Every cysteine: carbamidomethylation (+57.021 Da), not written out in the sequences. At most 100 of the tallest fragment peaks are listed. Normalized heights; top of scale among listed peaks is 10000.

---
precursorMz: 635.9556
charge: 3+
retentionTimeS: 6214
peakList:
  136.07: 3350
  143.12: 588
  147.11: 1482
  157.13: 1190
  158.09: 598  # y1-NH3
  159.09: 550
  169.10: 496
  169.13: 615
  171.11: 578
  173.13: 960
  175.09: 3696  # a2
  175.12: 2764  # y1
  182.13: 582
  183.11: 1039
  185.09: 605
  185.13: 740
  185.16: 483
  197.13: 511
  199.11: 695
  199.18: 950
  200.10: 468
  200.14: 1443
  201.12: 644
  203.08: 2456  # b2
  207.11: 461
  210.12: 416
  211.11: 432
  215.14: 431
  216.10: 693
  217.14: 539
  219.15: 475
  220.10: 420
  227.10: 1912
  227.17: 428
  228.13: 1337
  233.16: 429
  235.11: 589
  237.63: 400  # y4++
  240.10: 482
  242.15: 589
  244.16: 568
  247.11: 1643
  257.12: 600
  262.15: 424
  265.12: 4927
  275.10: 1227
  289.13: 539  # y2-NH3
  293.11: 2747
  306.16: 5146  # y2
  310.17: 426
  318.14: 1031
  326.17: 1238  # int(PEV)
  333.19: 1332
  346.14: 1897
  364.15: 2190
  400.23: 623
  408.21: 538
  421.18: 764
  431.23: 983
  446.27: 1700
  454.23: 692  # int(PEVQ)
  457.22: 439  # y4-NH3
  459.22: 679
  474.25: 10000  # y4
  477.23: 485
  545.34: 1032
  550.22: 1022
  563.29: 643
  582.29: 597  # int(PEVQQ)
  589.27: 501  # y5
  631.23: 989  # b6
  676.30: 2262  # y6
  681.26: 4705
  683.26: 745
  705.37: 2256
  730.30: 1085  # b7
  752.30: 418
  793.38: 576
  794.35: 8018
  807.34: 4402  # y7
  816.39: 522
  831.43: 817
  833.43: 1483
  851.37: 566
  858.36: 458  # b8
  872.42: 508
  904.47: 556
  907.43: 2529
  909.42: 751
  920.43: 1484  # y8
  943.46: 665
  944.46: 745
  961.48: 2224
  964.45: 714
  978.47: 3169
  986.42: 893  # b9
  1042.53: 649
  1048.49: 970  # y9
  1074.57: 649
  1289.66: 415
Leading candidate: AMSDPEVQQIMSDPAMR (0.99)
Mods: none
Calculated monoisotopic mass: 1904.8431 Da
Intensity explained: 32%
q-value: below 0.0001
From protein: Stress-induced-phosphoprotein 1 (STIP1, A0A671U2K8)
Position in protein: 516-532
Precursor neutral mass: 1904.845 Da
Residues the ladder does not order: A1-M2, S3-E6, P14-A15

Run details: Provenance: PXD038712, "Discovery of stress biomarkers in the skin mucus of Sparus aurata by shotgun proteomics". Source species: Sparus aurata. The sample: material: skin mucus; treatment: hypoxia. Enzymatic digestion was performed using trypsin. What were the spectra measured on? Q Exactive.